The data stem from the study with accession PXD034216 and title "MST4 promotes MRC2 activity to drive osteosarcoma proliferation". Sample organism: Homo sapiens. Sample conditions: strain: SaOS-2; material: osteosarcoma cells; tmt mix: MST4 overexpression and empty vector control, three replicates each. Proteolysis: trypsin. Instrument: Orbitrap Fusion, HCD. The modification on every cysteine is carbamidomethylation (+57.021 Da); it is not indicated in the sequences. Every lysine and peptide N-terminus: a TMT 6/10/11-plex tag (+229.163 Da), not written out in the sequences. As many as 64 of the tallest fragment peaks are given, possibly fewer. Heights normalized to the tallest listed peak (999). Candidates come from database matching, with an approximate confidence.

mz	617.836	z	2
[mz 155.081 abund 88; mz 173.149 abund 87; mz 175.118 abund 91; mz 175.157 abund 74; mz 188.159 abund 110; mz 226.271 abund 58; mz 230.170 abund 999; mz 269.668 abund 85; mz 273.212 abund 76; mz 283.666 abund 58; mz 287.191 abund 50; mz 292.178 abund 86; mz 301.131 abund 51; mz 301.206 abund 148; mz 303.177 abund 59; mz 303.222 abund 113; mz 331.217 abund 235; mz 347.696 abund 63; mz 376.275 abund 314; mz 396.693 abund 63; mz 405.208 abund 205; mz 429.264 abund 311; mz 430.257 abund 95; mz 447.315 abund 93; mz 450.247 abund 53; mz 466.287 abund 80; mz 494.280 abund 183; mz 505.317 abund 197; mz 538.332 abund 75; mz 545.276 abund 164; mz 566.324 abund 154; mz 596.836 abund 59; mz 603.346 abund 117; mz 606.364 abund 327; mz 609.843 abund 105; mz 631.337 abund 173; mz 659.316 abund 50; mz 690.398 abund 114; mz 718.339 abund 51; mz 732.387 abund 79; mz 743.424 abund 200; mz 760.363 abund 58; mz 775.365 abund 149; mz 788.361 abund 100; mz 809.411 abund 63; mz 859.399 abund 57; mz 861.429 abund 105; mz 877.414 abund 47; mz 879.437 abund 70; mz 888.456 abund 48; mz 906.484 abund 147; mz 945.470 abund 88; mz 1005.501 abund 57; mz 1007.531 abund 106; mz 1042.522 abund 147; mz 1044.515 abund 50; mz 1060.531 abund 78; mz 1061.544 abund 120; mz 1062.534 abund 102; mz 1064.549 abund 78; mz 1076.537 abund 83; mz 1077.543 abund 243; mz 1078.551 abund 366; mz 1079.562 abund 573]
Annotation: {"tag ion": 230.17, "a1": 273.21, "b1": 301.21, "y1": 376.28, "y2": 447.32, "b3": 545.28, "b4": 659.32, "y4": 690.40, "a5": 760.36, "b5": 788.36, "b6": 859.40}
Candidate: AEDNEAK (0.90)
Chemical formula: C46[13C]8H89N11[15N]2O19
Bonds covered: 5 of 6
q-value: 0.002
Organism: Homo sapiens
Neutral mass: 1233.657 Da
Order not fixed by the main ion series: E2-D3